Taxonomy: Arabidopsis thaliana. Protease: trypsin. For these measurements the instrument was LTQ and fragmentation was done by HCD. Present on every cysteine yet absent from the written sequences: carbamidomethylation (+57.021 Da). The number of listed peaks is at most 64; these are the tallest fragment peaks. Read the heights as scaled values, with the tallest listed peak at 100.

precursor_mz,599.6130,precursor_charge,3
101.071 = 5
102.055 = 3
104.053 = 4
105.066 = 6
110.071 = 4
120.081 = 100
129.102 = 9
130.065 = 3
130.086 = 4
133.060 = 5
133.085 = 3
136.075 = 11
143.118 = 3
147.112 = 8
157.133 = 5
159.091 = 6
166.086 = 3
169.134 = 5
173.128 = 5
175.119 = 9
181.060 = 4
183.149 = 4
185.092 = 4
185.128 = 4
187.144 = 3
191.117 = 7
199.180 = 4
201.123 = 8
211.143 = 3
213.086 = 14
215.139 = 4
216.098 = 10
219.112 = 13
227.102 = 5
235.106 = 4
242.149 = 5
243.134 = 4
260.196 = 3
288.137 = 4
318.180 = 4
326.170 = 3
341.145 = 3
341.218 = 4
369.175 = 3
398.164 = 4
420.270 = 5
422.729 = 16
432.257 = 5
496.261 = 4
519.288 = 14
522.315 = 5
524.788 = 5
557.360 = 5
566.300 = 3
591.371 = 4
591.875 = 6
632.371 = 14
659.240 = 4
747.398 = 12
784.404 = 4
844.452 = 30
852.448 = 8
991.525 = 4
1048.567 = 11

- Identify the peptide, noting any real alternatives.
  CTPENGFFPDLSTVGR
How sure: firm

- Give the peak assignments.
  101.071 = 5 none
102.055 = 3 immonium E
104.053 = 4 none
105.066 = 6 none
110.071 = 4 none
120.081 = 100 immonium F
129.102 = 9 none
130.065 = 3 none
130.086 = 4 none
133.060 = 5 none
133.085 = 3 none
136.075 = 11 none
143.118 = 3 none
147.112 = 8 none
157.133 = 5 none
159.091 = 6 none
166.086 = 3 none
169.134 = 5 none
173.128 = 5 int. LS-CO
175.119 = 9 y1
181.060 = 4 none
183.149 = 4 none
185.092 = 4 int. PD-CO
185.128 = 4 none
187.144 = 3 none
191.117 = 7 none
199.180 = 4 none
201.123 = 8 int. LS
211.143 = 3 none
213.086 = 14 int. PD
215.139 = 4 none
216.098 = 10 none
219.112 = 13 none
227.102 = 5 int. PE
235.106 = 4 none
242.149 = 5 none
243.134 = 4 none
260.196 = 3 none
288.137 = 4 none
318.180 = 4 none
326.170 = 3 int. PDL
341.145 = 3 int. PEN
341.218 = 4 none
369.175 = 3 none
398.164 = 4 int. PENG
420.270 = 5 none
422.729 = 16 y8++
432.257 = 5 y4
496.261 = 4 y9++
519.288 = 14 y5
522.315 = 5 none
524.788 = 5 none
557.360 = 5 none
566.300 = 3 none
591.371 = 4 none
591.875 = 6 none
632.371 = 14 y6
659.240 = 4 b6
747.398 = 12 y7
784.404 = 4 none
844.452 = 30 y8
852.448 = 8 none
991.525 = 4 y9
1048.567 = 11 none